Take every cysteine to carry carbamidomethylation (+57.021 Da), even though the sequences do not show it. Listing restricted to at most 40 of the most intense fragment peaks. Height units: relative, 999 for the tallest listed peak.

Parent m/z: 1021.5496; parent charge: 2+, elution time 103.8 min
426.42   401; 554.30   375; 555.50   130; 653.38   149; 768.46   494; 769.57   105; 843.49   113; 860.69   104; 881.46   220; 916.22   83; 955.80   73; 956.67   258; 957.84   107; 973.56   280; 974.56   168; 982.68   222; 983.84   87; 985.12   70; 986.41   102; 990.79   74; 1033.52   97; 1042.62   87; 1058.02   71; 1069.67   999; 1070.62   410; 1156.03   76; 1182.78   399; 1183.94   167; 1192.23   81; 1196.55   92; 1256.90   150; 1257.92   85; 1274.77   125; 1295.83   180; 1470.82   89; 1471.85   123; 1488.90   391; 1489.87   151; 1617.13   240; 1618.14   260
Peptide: LVYENQLISTIDVQPGPR, 0.99
Calculated monoisotopic mass: 2041.0844 Da
Mass error: +0.1 ppm
Explained intensity: 91%
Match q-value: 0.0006
Protein: Zona pellucida glycoprotein 1 (ZP1, A0A8V0Z7G6)
Location: 755-772
Organism: Gallus gallus
Neutral mass: 2041.085 Da
Peak identities:
m/z 1069.67: y_10
m/z 768.46: y_7
m/z 1070.62: y_10 13C
m/z 426.42: y_4
m/z 1182.78: y_11
m/z 1488.90: b_13
m/z 554.30: y_5
m/z 973.56: b_8
m/z 1618.14: b_14 13C
m/z 956.67: b_8-NH3
m/z 1617.13: b_14
m/z 982.68: y_9
m/z 881.46: y_8
m/z 1295.83: y_12
m/z 974.56: b_8 13C
m/z 1183.94: y_11 13C
m/z 1489.87: b_13 13C
m/z 1256.90: b_11-H2O
m/z 653.38: y_6
m/z 555.50: y_5 13C
m/z 1274.77: b_11
m/z 1471.85: b_13-NH3
m/z 843.49: b_7-NH3
m/z 957.84: b_8-NH3 13C
m/z 769.57: y_7 13C
m/z 860.69: b_7
m/z 1470.82: b_13-H2O
m/z 983.84: y_9 13C
m/z 1042.62: b_9-H2O
m/z 1257.92: b_11-H2O 13C
m/z 955.80: b_8-H2O

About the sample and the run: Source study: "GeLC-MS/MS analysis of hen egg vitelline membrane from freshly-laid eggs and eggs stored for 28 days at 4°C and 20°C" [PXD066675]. Sample organism: Gallus gallus. The study asks how the proteome of the hen egg vitelline membrane changes during 28 days of egg storage at 4 °C and at 20 °C. Membranes from freshly laid eggs and from stored eggs were pooled (six pools of four eggs per condition) and analysed by label-free GeLC-MS/MS in technical triplicate. The sample: strain: Lohmann Tradition laying hens; material: egg vitelline membrane; time: 28 days storage; treatment: storage at 4 °C. Enzyme used for proteolysis: trypsin. Acquisition was done on LTQ Orbitrap Velos. Fragment tolerance: 0.5 m/z.